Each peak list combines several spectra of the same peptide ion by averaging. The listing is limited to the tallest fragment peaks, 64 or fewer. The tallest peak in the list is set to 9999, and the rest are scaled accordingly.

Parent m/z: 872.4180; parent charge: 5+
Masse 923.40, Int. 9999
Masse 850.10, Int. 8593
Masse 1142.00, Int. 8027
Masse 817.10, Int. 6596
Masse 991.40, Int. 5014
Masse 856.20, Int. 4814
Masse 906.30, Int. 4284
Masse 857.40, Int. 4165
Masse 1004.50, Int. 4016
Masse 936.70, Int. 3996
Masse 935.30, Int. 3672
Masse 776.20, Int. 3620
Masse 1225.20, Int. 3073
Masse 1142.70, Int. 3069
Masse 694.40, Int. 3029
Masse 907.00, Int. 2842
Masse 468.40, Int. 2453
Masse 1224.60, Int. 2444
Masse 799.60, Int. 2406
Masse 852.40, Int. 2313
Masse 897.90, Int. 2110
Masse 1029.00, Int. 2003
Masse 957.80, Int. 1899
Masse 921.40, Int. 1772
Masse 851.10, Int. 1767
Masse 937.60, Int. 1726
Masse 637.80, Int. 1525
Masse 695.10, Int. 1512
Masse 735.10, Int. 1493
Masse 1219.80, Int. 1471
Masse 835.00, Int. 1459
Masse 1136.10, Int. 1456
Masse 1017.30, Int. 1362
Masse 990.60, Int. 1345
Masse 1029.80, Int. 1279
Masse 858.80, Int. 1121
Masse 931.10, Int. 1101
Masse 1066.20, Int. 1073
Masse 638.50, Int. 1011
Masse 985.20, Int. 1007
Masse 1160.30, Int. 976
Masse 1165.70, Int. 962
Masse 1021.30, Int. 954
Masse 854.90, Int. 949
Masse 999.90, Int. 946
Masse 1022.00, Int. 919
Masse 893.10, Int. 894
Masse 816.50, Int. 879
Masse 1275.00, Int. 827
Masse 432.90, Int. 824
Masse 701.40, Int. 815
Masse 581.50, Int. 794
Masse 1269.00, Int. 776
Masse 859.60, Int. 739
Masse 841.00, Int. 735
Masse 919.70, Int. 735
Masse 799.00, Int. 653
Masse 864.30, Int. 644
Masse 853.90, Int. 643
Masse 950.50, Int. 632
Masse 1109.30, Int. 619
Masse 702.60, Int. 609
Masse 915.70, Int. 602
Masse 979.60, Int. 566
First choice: RHPYFYAPELLYYAEKYNEVLTQCCTESDKAACLTPK
P(correct): 99%
Next best: none
PTMs: none
Calculated monoisotopic mass: 4357.0534 Da
Share of listed intensity explained: 43%
Cleavages seen: 13 of 36
Organism: Rattus norvegicus
Residues the ladder does not order: R1-Y4, P8-E9, Y13-A14, E15-N18, V20-T22, Q23-E27, S28-K37
Peaks accounted for:
Masse 923.40, Int. 9999 [?]
Masse 850.10, Int. 8593 [y16++ or b20+++]
Masse 1142.00, Int. 8027 [y30+++]
Masse 817.10, Int. 6596 [b19+++]
Masse 991.40, Int. 5014 [y26+++]
Masse 856.20, Int. 4814 [?]
Masse 906.30, Int. 4284 [?]
Masse 857.40, Int. 4165 [?]
Masse 1004.50, Int. 4016 [?]
Masse 936.70, Int. 3996 [?]
Masse 935.30, Int. 3672 [b7]
Masse 776.20, Int. 3620 [b12++]
Masse 1225.20, Int. 3073 [?]
Masse 1142.70, Int. 3069 [?]
Masse 694.40, Int. 3029 [b11++]
Masse 907.00, Int. 2842 [?]
Masse 468.40, Int. 2453 [b7++]
Masse 1224.60, Int. 2444 [b19++]
Masse 799.60, Int. 2406 [y15++]
Masse 852.40, Int. 2313 [?]
Masse 897.90, Int. 2110 [?]
Masse 1029.00, Int. 2003 [y27+++]
Masse 957.80, Int. 1899 [?]
Masse 921.40, Int. 1772 [b22+++]
Masse 851.10, Int. 1767 [?]
Masse 937.60, Int. 1726 [?]
Masse 637.80, Int. 1525 [b10++ or y18+++]
Masse 695.10, Int. 1512 [?]
Masse 735.10, Int. 1493 [?]
Masse 1219.80, Int. 1471 [?]
Masse 835.00, Int. 1459 [?]
Masse 1136.10, Int. 1456 [?]
Masse 1017.30, Int. 1362 [?]
Masse 990.60, Int. 1345 [?]
Masse 1029.80, Int. 1279 [?]
Masse 858.80, Int. 1121 [?]
Masse 931.10, Int. 1101 [?]
Masse 1066.20, Int. 1073 [?]
Masse 638.50, Int. 1011 [?]
Masse 985.20, Int. 1007 [?]
Masse 1160.30, Int. 976 [b18++]
Masse 1165.70, Int. 962 [y31+++]
Masse 1021.30, Int. 954 [?]
Masse 854.90, Int. 949 [?]
Masse 999.90, Int. 946 [?]
Masse 1022.00, Int. 919 [?]
Masse 893.10, Int. 894 [b14++]
Masse 816.50, Int. 879 [?]
Masse 1275.00, Int. 827 [?]
Masse 432.90, Int. 824 [b6++]
Masse 701.40, Int. 815 [b5]
Masse 581.50, Int. 794 [b9++]
Masse 1269.00, Int. 776 [y33+++]
Masse 859.60, Int. 739 [?]
Masse 841.00, Int. 735 [?]
Masse 919.70, Int. 735 [?]
Masse 799.00, Int. 653 [?]
Masse 864.30, Int. 644 [b6]
Masse 853.90, Int. 643 [?]
Masse 950.50, Int. 632 [?]
Masse 1109.30, Int. 619 [b27+++]
Masse 702.60, Int. 609 [?]
Masse 915.70, Int. 602 [?]
Masse 979.60, Int. 566 [?]

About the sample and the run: Organism of origin: Rattus norvegicus. The technique used to fragment the peptides was CID. Fragments were measured at unit resolution, so match them within 0.5 m/z.